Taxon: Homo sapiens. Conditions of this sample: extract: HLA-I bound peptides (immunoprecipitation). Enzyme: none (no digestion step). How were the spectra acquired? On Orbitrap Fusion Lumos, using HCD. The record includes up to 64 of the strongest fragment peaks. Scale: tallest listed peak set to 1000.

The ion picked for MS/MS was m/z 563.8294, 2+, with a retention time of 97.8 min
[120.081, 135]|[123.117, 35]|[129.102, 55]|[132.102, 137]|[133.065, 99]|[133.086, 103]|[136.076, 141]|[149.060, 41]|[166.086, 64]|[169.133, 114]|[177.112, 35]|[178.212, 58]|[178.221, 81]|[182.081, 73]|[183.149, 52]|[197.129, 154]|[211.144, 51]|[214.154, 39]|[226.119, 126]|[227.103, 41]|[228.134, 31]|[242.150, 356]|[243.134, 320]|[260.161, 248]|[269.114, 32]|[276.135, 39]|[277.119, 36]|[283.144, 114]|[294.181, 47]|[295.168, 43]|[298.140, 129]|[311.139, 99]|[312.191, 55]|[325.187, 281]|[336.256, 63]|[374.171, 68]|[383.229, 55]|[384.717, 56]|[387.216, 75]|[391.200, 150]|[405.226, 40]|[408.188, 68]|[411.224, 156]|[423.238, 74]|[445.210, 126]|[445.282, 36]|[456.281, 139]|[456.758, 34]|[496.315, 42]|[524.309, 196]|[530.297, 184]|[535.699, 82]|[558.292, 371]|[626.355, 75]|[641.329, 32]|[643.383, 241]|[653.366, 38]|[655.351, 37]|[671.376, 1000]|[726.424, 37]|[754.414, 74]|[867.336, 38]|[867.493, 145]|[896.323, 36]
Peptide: FPEALIPVQL
Reliability: 0.99
Formula: C55H87N11O14
Calculated mass: 1125.6434 Da
Precursor mass error: +0.8 ppm
Bond coverage: 6 of 9
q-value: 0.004
From protein: Sarcoplasmic/endoplasmic reticulum calcium ATPase 2 (ATP2A2, P16615)
Neutral mass: 1125.644 Da
Order taken from the database: F1-E3, P7-V8
Peaks accounted for: b6 (671.376) | b5 (558.292) | y2-H2O (242.150) | y2-NH3 (243.134) | int(PVQ) (325.187) | y2 (260.161) | a6 (643.383) | int(PEALI) (524.309) | a5 (530.297) | int(PEAL) (411.224) | b8 (867.493) | y4 (456.281) | y1 (132.102) | imm. F (120.081) | int(PEA) (298.140) | b4 (445.210) | b3 (374.171) | b6-H2O (653.366)